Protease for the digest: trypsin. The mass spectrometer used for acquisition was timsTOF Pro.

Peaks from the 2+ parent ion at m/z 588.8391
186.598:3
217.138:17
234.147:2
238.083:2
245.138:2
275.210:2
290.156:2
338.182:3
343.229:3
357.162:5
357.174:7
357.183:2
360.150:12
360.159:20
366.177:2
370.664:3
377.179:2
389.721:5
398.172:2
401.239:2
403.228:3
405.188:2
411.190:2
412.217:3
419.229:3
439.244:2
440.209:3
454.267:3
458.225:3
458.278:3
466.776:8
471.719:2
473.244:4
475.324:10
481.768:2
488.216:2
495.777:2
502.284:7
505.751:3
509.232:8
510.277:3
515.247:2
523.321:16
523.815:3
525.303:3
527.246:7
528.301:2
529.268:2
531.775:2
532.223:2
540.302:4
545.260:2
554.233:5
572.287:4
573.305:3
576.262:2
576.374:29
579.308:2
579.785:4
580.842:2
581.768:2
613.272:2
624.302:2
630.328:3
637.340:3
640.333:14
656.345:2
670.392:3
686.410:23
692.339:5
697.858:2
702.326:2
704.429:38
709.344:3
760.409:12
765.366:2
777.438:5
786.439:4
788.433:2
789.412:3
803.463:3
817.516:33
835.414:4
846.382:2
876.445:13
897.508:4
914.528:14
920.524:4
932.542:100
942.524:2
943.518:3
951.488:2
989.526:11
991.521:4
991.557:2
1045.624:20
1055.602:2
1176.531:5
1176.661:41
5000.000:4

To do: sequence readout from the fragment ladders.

The precursor is at m/z 588.8391, its charge is 2+, and its neutral mass is 1175.664 Da.

y-ion series, C-terminus onward, starting at 19.018 (water plus a proton):
y2 275.210: +256.192 = perhaps K + K
y4 475.324: +200.114 = a gap that may be L/I + S, or T + V (this step gives no order)
y5 576.374: +101.050 = T
y6 704.429: +128.055 = Q
y7 817.516: +113.087 = L/I
y8 932.542: +115.026 = D
y9 1045.624: +113.082 = L/I
Taking the last y ion from MH+ leaves 131.05 = M

b ions: N-terminus first, starting mass one proton (1.007):
b? 360.159: +359.152 = a gap that this step does not resolve
b? 473.244: +113.085 = L/I

The steps fix MLDLQT[gap 200.114][gap 256.192], where a mass stands for residues that they leave open. L stands for leucine or isoleucine, which have the same mass.

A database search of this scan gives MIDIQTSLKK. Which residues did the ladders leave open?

SL weighs 200.116, for the gap of 200.114.
KK weighs 256.190, for the gap of 256.192.
Whole peptide: calculated 1175.658 Da, measured 1175.664.

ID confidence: 99%
Ions assigned: a2 = 217.138 | y2 = 275.210 | b3 = 360.159 | int. DIQT = 458.225 | y8(2+) = 466.776 | b4 = 473.244 | y4 = 475.324 | y9(2+) = 523.321 | y5 = 576.374 | y6 = 704.429 | y7 = 817.516 | y8-H2O = 914.528 | y8 = 932.542 | y9 = 1045.624 | precursor = 1176.661